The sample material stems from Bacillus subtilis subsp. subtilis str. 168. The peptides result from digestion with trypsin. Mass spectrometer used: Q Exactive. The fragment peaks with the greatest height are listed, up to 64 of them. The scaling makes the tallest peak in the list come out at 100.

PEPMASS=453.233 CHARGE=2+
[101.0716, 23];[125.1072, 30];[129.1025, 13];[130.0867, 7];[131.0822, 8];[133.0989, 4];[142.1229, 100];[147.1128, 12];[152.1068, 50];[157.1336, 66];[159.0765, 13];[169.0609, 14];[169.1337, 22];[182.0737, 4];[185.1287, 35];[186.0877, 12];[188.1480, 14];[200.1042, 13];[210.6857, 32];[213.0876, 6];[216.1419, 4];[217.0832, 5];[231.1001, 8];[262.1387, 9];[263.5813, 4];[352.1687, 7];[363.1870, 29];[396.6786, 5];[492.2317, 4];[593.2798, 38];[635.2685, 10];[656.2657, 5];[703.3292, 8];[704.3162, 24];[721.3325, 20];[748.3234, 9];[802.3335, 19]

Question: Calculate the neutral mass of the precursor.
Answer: Neutral mass: 904.451 Da; formula: (m/z − 1.00728) × 2.

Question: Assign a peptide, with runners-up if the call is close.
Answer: IAQTETDK, 99%

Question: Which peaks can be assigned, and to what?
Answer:
Q immonium	101.07
y1-H2O	129.10
y1-NH3	130.09
y1	147.11
a2	157.13
b2	185.13
y2	262.14
y6-H2O^2	352.17
y3	363.19
y4	492.23
y5	593.28
y6-H2O	703.33
y6-NH3	704.32
y6	721.33

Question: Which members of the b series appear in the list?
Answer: b2.

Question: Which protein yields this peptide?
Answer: Negative regulator of genetic competence ClpC/MecB (clpC, P37571), residues 491 to 498.

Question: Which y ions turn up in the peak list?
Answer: y1, y2, y3, y4, y5 and y6.

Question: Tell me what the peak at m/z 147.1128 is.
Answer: m/z 147.1128 is y1: the last residue (K), charge 1+.